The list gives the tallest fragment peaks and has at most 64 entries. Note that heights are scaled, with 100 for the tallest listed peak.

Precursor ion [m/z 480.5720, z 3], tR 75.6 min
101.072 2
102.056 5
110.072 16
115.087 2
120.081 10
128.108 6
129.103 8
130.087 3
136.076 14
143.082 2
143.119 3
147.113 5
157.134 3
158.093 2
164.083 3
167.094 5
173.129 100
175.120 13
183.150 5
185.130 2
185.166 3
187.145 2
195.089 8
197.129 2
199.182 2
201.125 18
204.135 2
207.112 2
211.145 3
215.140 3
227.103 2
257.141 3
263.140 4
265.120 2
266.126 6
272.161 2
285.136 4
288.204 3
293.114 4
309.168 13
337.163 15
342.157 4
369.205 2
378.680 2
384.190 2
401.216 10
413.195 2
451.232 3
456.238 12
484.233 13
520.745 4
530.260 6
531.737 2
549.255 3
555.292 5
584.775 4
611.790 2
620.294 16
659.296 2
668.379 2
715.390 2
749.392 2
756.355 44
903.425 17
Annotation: 175.120 y1, 401.216 y3, 530.260 y4, 659.296 y5, 756.355 y6, 378.680 y6(2+), 903.425 y7, 520.745 y8(2+), 549.255 y9(2+), 584.775 y10(2+), 620.294 y11(2+), 201.125 b2, 272.161 b3, 158.093 y1-NH3, 384.190 y3-NH3, 173.129 a2, 115.087 AA-CO internal, 143.082 AA internal, 157.134 IA-CO internal, 167.094 GH-CO internal, 185.130 IA internal, 195.089 GH internal, 227.103 PE internal, 257.141 HF-CO internal, 266.126 AGH internal, 285.136 HF internal, 337.163 AAGH internal, 342.157 GHF internal, 413.195 AGHF internal, 102.056 immonium E, 110.072 immonium H, 120.081 immonium F
Best hit: SIAAGHFPEEPER [0.99]
Chemical formula: C63H94N18O21
Calculated monoisotopic mass: 1438.6841 Da
Precursor error: +7.0 ppm
Share of listed intensity explained: 71%
Cleavages seen: 10 of 12
Species: Homo sapiens
Precursor neutral mass: 1438.694 Da
Order not fixed by the main ion series: S1-I2, P11-E12

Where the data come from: The sample is from Homo sapiens. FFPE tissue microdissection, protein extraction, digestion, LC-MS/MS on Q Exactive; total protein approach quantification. Experimental condition: material: colorectal tissue, microdissected cells (FFPE); clinical group: cancer. Fragmentation method: HCD.